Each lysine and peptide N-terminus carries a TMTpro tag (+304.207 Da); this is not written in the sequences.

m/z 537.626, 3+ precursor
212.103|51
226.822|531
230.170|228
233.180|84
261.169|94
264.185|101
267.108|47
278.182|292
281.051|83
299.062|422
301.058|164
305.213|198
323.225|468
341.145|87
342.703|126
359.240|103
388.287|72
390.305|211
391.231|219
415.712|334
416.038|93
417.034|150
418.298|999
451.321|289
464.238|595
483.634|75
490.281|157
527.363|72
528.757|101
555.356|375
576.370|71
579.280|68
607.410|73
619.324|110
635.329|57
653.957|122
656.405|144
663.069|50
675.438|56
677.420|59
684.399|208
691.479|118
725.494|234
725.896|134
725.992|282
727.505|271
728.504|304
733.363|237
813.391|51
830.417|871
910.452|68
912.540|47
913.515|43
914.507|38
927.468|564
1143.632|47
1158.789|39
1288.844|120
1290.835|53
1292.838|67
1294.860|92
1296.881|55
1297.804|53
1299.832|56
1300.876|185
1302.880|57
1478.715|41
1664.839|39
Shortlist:
1. IHEPPNEMAIR (99%)
Modifications: only the fixed ones | Formula: C64[13C]7H116N18[15N]2O20S | Matched intensity: 52% | Source protein: Ribonuclease R (vacB, Q6MQN7) | Location: 406-416
Peak labels: 212.10 [internal-PN]; 267.11 [internal-HE]; 278.18 [b2^2]; 305.21 [whole tag]; 341.15 [internal-PNE]; 342.70 [b3^2]; 359.24 [y3]; 390.31 [a1]; 391.23 [b4^2]; 415.71 [y7^2]; 418.30 [b1]; 464.24 [y8^2]; 490.28 [y4]; 527.36 [a2]; 528.76 [y9^2]; 555.36 [b2]; 619.32 [y5]; 656.41 [a3]; 684.40 [b3]; 733.36 [y6]; 813.39 [y7-NH3]; 830.42 [y7]; 910.45 [y8-NH3]; 927.47 [y8]

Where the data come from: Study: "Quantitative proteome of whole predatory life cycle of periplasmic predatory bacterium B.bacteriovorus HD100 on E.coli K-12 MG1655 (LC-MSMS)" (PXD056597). The specimen is from Bdellovibrio bacteriovorus HD100. Digestion protease: trypsin. Data acquired on Orbitrap Fusion Lumos.